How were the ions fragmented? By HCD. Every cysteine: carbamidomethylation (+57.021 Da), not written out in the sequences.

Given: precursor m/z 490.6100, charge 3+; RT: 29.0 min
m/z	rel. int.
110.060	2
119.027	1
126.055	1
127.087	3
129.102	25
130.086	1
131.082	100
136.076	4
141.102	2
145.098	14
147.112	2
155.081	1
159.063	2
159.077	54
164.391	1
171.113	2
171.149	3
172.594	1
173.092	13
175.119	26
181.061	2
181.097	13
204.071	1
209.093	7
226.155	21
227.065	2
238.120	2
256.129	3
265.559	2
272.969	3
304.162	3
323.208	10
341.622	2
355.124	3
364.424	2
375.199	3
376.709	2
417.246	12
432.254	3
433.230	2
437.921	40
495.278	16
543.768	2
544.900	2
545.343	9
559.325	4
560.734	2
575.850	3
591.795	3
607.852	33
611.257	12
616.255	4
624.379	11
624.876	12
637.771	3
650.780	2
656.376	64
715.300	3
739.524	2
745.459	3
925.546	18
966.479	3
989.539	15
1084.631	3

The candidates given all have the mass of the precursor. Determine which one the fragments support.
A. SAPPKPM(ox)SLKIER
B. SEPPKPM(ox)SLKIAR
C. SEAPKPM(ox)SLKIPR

A, namely SAPPKPM(ox)SLKIER.

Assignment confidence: 0.99
Explained peaks:
mz,ion
131.08,a2
159.08,b2
175.12,y1
226.16,internal PK
238.12,b3-H2O
256.13,b3
304.16,y2
323.21,internal PPK
417.25,y3
437.92,y11³⁺
495.28,y8²⁺
545.34,y4
559.33,y9²⁺
575.85,y10-CH4SO²⁺
607.85,y10²⁺
624.38,y11-CH4SO²⁺
624.88,y11-CH4SO²⁺+i
656.38,y11²⁺
745.46,y6
925.55,y8-CH4SO
989.54,y8